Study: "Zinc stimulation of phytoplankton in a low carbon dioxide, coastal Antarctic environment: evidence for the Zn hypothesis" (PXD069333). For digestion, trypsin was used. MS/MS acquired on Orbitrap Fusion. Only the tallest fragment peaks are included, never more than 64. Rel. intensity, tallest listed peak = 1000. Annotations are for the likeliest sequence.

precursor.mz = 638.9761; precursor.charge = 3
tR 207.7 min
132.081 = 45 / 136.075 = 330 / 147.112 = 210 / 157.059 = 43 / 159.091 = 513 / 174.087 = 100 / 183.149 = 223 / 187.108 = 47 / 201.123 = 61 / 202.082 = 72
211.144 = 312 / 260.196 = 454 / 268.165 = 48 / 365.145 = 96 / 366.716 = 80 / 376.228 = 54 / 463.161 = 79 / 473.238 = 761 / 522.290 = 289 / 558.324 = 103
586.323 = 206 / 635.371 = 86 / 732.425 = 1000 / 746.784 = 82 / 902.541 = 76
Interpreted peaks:
  136.075 imm. Y
  147.112 y(1)
  159.091 imm. W
  174.087 a(2)
  183.149 int. LP-CO
  202.082 b(2)
  211.144 int. LP
  260.196 y(2)
  268.165 int. GLP
  365.145 b(3)
  366.716 y(6)(2+)
  463.161 int. WEM[Oxidation]
  473.238 int. PLFD
  522.290 y(4)
  586.323 int. PLFDI
  635.371 y(5)
  732.425 y(6)
Leading candidate: NSYWEM[Oxidation]WGLPLFDIK [98%]
Modifications: oxidation on M6
Formula: C92H127N19O24S
Theoretical neutral mass: 1913.9022 Da
Precursor error: +2.2 ppm
Matched intensity: 90%
Cleavages seen: 7 of 14
Observed mass: 1913.906 Da
Order taken from the database: N1-S2, W4-L9, F12-D13